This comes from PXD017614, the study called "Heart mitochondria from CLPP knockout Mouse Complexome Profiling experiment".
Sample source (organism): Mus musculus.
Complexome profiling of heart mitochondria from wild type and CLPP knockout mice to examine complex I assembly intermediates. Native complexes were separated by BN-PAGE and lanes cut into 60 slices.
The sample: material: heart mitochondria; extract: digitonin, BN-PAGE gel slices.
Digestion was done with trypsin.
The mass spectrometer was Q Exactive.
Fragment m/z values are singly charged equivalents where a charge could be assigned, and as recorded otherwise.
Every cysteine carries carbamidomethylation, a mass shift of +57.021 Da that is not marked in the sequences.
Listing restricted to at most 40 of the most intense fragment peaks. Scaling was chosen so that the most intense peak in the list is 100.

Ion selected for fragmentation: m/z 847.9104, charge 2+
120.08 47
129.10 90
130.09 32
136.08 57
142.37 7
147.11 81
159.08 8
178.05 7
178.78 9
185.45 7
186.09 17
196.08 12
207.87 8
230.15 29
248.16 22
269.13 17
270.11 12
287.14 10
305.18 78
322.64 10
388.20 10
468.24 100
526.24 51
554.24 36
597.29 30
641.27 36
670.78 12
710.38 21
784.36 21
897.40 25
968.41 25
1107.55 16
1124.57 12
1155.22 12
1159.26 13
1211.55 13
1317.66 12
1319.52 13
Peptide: QGTFHSQQALEYGTK, 0.99
Mods: none; Elemental formula: C74H111N21O25; Calculated monoisotopic mass: 1693.8060 Da; Precursor error: +0.1 ppm; Share of listed intensity explained: 76%; Bond coverage: 9 of 14; Taxon: Mus musculus; Order taken from the database: Q1-G2, F4-H5, S6-A9
Peaks accounted for: 120.08 imm F, 129.10 y1-H2O+, 130.09 y1-NH3+, 136.08 imm Y, 147.11 y1+, 159.08 int GT, 186.09 b2+, 230.15 y2-H2O+, 248.16 y2+, 269.13 b3-H2O+, 270.11 b3-NH3+, 287.14 b3+, 305.18 y3+, 468.24 y4+, 554.24 b5-NH3+, 597.29 y5+, 641.27 b6-NH3+, 710.38 y6+, 897.40 b8-NH3+, 1107.55 y10-NH3+, 1124.57 y10+